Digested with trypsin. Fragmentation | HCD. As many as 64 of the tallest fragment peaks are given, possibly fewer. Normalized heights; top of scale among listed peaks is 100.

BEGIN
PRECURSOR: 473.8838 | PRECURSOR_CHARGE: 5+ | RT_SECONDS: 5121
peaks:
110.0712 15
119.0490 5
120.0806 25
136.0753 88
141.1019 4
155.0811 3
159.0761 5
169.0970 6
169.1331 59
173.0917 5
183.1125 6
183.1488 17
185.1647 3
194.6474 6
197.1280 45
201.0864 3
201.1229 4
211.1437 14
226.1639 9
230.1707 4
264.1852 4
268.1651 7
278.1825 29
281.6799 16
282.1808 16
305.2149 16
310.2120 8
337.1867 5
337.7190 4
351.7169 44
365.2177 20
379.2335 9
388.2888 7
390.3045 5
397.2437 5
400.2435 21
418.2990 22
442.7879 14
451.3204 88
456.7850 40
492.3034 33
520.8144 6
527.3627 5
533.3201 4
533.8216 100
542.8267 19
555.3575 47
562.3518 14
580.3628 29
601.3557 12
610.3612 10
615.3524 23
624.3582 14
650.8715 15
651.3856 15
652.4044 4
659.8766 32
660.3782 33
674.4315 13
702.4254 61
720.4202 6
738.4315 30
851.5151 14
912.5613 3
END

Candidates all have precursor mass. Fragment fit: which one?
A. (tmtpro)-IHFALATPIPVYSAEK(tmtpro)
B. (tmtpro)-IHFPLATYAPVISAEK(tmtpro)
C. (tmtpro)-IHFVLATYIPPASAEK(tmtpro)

Option B: (tmtpro)-IHFPLATYAPVISAEK(tmtpro).

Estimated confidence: almost certain, 99%
Peaks accounted for:
533.8216 b7-18^2+
136.0753 imm. Y
451.3204 y1
702.4254 b3
169.1331 int. PV-28
555.3575 b2
197.1280 int. PV
351.7169 b3^2+
456.7850 b5^2+
492.3034 b6^2+
660.3782 b9^2+ M+1
659.8766 b9^2+
738.4315 y4
580.3628 y2
278.1825 b2^2+
120.0806 imm. F
615.3524 b8-18^2+
418.2990 b1
400.2435 b4^2+
542.8267 b7^2+
183.1488 int. PL-28
282.1808 int. PLA
281.6799 y2-18^2+
305.2149 tag ion
650.8715 b9-18^2+
110.0712 imm. H
562.3518 y2-18
211.1437 int. PL
851.5151 y5
624.3582 b8^2+
674.4315 a3
226.1639 y1^2+
310.2120 int. PVI
268.1651 int. APV
720.4202 y4-18
169.0970 int. AP
183.1125 int. IS-18
159.0761 int. SA
397.2437 int. PVIS
527.3627 a2
173.0917 int. AT
390.3045 a1
201.1229 int. IS
141.1019 int. AP-28
201.0864 int. AE
155.0811 int. AT-18
912.5613 b5